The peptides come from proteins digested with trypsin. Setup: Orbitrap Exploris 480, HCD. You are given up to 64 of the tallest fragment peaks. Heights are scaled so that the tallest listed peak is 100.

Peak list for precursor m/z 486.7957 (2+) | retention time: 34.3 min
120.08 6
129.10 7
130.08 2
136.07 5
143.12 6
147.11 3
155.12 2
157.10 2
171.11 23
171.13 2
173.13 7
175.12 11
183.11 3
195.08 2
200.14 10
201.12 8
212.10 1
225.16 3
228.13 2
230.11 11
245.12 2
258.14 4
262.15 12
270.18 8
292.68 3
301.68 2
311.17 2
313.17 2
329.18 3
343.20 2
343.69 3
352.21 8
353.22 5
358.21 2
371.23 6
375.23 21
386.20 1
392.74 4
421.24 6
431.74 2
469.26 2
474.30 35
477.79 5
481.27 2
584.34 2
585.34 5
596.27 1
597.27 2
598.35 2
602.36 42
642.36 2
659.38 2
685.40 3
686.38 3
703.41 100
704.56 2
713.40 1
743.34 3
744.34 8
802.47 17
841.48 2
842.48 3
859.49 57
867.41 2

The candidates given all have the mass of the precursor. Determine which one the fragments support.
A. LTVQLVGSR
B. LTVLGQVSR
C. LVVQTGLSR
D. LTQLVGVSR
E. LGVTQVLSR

The answer is E, LGVTQVLSR. b and y ions matched in the spectrum: 4 for A, 4 for B, 5 for C, 4 for D and 14 for E.

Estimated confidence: 99%
Interpreted peaks:
y_1: 175.12
y_2: 262.15
y_3: 375.23
y_4: 474.30
y_5: 602.36
y_5 2+: 301.68
y_6: 703.41
y_6 2+: 352.21
y_7: 802.47
y_8: 859.49
b_2: 171.11
b_3: 270.18
b_4: 371.23
b_6: 598.35
y_2-NH3: 245.12
y_3-NH3: 358.21
y_5-H2O: 584.34
y_5-NH3: 585.34
y_5-H2O 2+: 292.68
y_6-H2O: 685.40
y_6-NH3: 686.38
y_6-H2O 2+: 343.20
y_6-NH3 2+: 343.69
y_7-H2O 2+: 392.74
y_8-H2O: 841.48
y_8-H2O 2+: 421.24
b_4-H2O: 353.22
a_2: 143.12
precursor-H2O 2+: 477.79
GV-CO internal: 129.10
GV internal: 157.10
VT-CO internal: 173.13
VT-H2O internal: 183.11
QV-CO internal: 200.14
VT internal: 201.12
TQ-H2O internal: 212.10
QV internal: 228.13
TQ internal: 230.11
GVT internal: 258.14
VTQ-H2O internal: 311.17
VTQ internal: 329.18
GVTQ internal: 386.20